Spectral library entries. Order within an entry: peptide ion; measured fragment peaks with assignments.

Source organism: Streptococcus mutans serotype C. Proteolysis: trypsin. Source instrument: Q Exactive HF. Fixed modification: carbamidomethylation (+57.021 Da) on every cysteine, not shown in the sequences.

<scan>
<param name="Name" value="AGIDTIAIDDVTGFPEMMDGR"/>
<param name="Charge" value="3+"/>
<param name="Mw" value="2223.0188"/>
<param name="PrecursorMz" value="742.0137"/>
<peak_mz>159.092 175.119 197.127 199.108 227.102 229.120 232.139 300.062 303.648 347.166 357.175 358.143 418.177 440.214 458.224 478.209 553.294 609.250 624.334 642.344 738.289 835.342 874.397 957.488 967.478 982.414 985.486 1039.430 1099.542 1140.480 1141.468</peak_mz>
<rel>16 11 4 6 13 4 50 4 19 12 6 5 18 7 5 7 6 28 6 13 22 100 16 4 4 5 6 18 5 16 6</rel>
<ion>"" "y1+" "" "int PE-CO" "int PE" "int ID" "y2+" "" "" "y3+" "b4+" "int PEM" "y7++" "b5-H2O+" "b5+" "y4+" "b6-H2O+" "y5+" "b7-H2O+" "b7+" "y6+" "y7+" "" "a10+" "b10-H2O+" "y8+" "b10+" "y9+" "" "y10+" ""</ion>
</scan>
Chance of being right: 0.99

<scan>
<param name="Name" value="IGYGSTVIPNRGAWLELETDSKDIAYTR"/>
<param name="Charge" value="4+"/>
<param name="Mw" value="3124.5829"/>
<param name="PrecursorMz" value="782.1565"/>
<peak_mz>221.093 228.099 229.064 243.134 270.144 286.085 303.649 303.693 317.218 327.166 345.176 371.175 399.167 439.227 454.276 468.190 477.256 486.199 503.293 510.268 547.248 574.333 582.800 585.302 623.351 698.400 738.379 773.385 776.651 779.065 794.412 816.751 827.449 847.497 849.778 866.474 883.796 913.488 914.496 924.472 925.459 931.471 953.504 958.514 1004.843 1037.552 1059.563 1068.526 1076.550 1077.562 1078.552 1159.075 1159.573 1163.600 1164.590 1168.095 1169.572 1224.617 1274.657 1298.630 1382.671 1411.685 1540.718 1541.743</peak_mz>
<rel>36 13 21 27 23 27 33 41 33 22 27 42 61 22 36 61 38 42 20 37 19 38 24 43 70 24 81 12 22 38 19 22 28 44 22 20 27 90 94 44 35 36 84 28 25 36 55 57 36 68 27 13 29 49 100 90 94 34 23 60 31 30 20 13</rel>
<ion>"int GY" "" "" "int LE" "" "" "" "" "" "" "int GSTV" "" "" "y3+" "" "" "y8++" "" "" "y4+" "" "" "" "y10++" "y5+" "" "y6+" "" "" "y20+++" "" "y21+++" "" "" "y22+++" "y7+" "" "" "b17++" "" "" "y25+++" "y8+" "" "y27+++" "" "" "y9+" "" "" "b20-NH3++" "y20-H2O++" "y20-NH3++" "" "" "y20++" "y10+" "y21++" "" "y11+" "" "y12+" "y13+" ""</ion>
</scan>
Chance of being right: 0.99

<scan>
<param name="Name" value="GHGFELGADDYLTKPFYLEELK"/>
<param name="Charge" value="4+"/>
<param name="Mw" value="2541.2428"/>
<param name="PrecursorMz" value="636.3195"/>
<peak_mz>185.165 187.143 195.088 197.129 211.144 215.138 217.134 230.149 231.061 237.123 244.093 251.102 252.108 260.197 279.098 302.098 303.652 303.695 371.182 394.121 399.179 408.191 518.286 528.218 623.294 631.361 641.302 650.312 656.272 680.316 698.325 751.355 769.360 779.354 794.427 822.400 887.959 941.498 999.412 1038.551 1166.627 1267.683</peak_mz>
<rel>6 6 21 5 6 10 6 29 5 8 8 9 9 19 6 7 32 22 7 8 8 8 8 44 5 8 23 5 5 6 34 6 8 16 9 6 7 7 16 100 6 15</rel>
<ion>"" "int LT-CO" "b2+" "int LT-H2O" "" "int LT" "" "int TK" "int DD" "" "int GAD" "int DY-CO" "b3+" "y2+" "int DY" "int ADD" "" "" "a4+" "int DDY" "b4+" "int PFY" "y4+" "b5+" "b6-H2O+" "y5+" "b6+" "int PFYLE" "" "b7-H2O+" "b7+" "b8-H2O+" "b8+" "int PFYLEE" "y6+" "" "" "y7+" "b10+" "y8+" "y9+" "y10+"</ion>
</scan>
Chance of being right: 0.99

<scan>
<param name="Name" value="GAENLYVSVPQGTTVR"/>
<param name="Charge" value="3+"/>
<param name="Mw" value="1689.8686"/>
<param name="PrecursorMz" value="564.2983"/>
<peak_mz>120.081 129.066 129.102 130.086 136.076 140.070 143.118 147.113 157.133 168.066 169.134 175.119 185.092 197.128 198.124 200.139 201.088 201.125 203.103 226.118 231.097 233.165 235.145 244.091 249.160 261.160 277.155 303.656 303.698 310.176 322.185 332.161 357.181 371.195 379.711 391.197 468.211 476.281 485.236 533.303 554.256 602.281 644.336 651.331 653.326 661.361 674.820 717.338 731.344 740.400 741.387 758.415 780.373 809.451 818.405 851.410 859.414 931.487 944.517 956.464 1014.471 1015.494 1130.531 1201.561</peak_mz>
<rel>20 5 18 7 46 8 5 8 3 5 9 15 3 9 6 3 3 3 25 15 17 11 8 8 23 8 11 9 4 12 5 5 3 10 42 5 6 5 7 49 9 4 11 11 7 32 6 3 6 3 5 100 12 3 4 43 7 7 13 3 18 8 5 8</rel>
<ion>"" "b2+" "" "" "Y immonium" "" "" "" "" "" "int VP-CO" "y1+" "int TT-H2O" "int VP" "int PQ-CO" "" "int AE" "int TV" "int TT" "int PQ" "" "" "" "int EN" "int LY-CO" "" "int LY" "" "" "" "" "" "" "y7-NH3++" "y7++" "int NLY" "b5-NH3+" "y4+" "b5+" "y5+" "" "" "y6-NH3+" "" "" "y6+" "" "" "" "y7-H2O+" "y7-NH3+" "y7+" "" "" "" "" "" "" "y9+" "" "" "" "" ""</ion>
</scan>
Chance of being right: 0.99